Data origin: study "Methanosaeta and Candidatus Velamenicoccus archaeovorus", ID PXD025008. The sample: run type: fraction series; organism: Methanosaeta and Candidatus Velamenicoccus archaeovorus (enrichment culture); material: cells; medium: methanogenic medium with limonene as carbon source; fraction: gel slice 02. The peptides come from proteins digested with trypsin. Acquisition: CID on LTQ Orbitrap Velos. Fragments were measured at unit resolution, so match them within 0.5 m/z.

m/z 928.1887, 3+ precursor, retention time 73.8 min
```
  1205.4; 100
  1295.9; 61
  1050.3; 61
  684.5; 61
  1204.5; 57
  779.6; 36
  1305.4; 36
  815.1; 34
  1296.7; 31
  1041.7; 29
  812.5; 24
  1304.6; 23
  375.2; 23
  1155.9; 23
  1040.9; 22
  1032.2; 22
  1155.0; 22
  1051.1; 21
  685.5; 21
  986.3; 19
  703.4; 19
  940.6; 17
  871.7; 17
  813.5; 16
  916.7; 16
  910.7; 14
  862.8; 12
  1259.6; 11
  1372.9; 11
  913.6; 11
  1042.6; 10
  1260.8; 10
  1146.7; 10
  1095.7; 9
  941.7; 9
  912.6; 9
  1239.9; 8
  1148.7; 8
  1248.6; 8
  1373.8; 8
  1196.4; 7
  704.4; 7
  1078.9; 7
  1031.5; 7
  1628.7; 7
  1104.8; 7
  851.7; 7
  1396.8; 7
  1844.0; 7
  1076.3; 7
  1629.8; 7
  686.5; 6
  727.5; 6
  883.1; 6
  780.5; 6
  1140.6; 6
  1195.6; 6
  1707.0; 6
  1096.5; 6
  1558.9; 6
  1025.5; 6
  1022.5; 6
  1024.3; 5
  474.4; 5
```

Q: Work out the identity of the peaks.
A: 375.2 -> y3 | 474.4 -> y4 | 684.5 -> y6 | 685.5 -> y6 isotope | 703.4 -> b6 | 704.4 -> b6 isotope | 779.6 -> b15++ | 812.5 -> y7 | 813.5 -> y7 isotope | 815.1 -> b16++ | 871.7 -> b17++ | 940.6 -> y8 | 941.7 -> y8 isotope | 986.3 -> b19++ | 1031.5 -> y20-H2O++ | 1040.9 -> y20++ | 1041.7 -> y9 | 1042.6 -> y9 isotope | 1050.3 -> b20++ | 1095.7 -> y21-H2O++ | 1104.8 -> y21++ | 1155.0 -> b22++ | 1195.6 -> b23-H2O++ | 1204.5 -> b23++ | 1259.6 -> b12 | 1260.8 -> b12 isotope | 1295.9 -> b25-H2O++ | 1296.7 -> y12 | 1304.6 -> b25++ | 1372.9 -> b13 | 1373.8 -> b13 isotope

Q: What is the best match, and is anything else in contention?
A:
1. LVFSQQPSSTAIINAALTQQPIVSIR: 99%

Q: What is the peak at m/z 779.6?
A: m/z: 779.6 | Ion: b15++ | Description: the first 15 residues (LVFSQQPSSTAIINA), charge 2+

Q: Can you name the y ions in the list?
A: y3, y4, y6, y7, y8, y9, y12, y20 and y21.

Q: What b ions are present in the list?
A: b6, b12, b13, b15, b16, b17, b19, b20, b22, b23 and b25.